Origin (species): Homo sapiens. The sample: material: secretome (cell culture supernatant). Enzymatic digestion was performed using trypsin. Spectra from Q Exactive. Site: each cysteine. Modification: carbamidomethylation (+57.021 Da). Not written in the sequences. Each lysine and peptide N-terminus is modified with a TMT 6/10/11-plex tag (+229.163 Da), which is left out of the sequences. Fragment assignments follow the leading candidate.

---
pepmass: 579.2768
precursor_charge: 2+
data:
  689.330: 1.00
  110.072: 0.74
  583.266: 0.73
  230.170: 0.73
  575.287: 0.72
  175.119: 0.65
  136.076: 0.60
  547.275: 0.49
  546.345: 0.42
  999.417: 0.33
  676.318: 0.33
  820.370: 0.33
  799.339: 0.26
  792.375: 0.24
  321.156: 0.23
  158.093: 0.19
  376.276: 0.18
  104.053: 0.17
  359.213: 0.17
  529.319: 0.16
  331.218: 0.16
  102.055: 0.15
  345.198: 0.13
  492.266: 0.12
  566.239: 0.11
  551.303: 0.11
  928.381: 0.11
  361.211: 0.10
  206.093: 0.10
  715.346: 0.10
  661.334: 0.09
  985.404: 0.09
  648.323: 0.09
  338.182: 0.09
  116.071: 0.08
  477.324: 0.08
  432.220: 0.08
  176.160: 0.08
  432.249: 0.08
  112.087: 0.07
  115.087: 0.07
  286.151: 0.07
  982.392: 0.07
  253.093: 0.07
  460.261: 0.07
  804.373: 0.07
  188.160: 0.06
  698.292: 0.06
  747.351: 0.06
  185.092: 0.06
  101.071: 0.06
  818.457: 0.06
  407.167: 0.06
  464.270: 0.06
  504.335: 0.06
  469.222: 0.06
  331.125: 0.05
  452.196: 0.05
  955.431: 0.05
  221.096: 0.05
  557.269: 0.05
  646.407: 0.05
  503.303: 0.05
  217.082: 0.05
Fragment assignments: y1+ +R (175.119), y2+ +Y (338.182), y3+ +M (469.222), y4+ +N (583.266), y5+ +D (698.292), y6+ +T (799.339), b1+ +E (359.213), b2+ +T (460.261), b3+ +D (575.287), b4+ +N (689.330), b5+ +M (820.370), y1-NH3+ (158.093), y2-NH3+ (321.156), y3-NH3+ (452.196), y4-NH3+ (566.239), a1+ (331.218), a4+ (661.334), a5+ (792.375), internal TD (217.082), internal TDN (331.125), imm(E) (102.055), imm(M) (104.053), imm(R-NH3) (112.087), imm(Y) (136.076), intact tag (230.170)
What it could be:
* ETDNMYR	confident
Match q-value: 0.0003 | Precursor neutral mass: 1156.539 Da | Order not fixed by the main ion series: none